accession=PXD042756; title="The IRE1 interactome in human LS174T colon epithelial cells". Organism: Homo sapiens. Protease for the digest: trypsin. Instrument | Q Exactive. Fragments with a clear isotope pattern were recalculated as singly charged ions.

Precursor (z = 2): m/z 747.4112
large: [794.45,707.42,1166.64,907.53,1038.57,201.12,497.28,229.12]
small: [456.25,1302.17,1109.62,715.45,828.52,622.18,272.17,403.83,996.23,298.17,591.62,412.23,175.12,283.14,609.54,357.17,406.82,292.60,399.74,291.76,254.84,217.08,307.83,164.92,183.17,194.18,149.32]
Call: DLVGAMLSPLPQPR, very strong
Intensity explained: 81% | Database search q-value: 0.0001 | Protein match: Serine/threonine-protein kinase/endoribonuclease IRE2 (ERN2, Q76MJ5) | Residues: 756-769 | Species: Homo sapiens | Measured neutral mass: 1492.808 Da | Order not shown by the fragments: D1-L2, P9-L10, P11-Q12
Fragment ions: {"y1": 175.12, "a2": 201.12, "b2": 229.12, "y2": 272.17, "internal-LSP": 298.17, "b5": 456.25, "y4": 497.28, "y6": 707.42, "y7": 794.45, "y8": 907.53, "y9": 1038.57, "y10": 1109.62, "y11": 1166.64}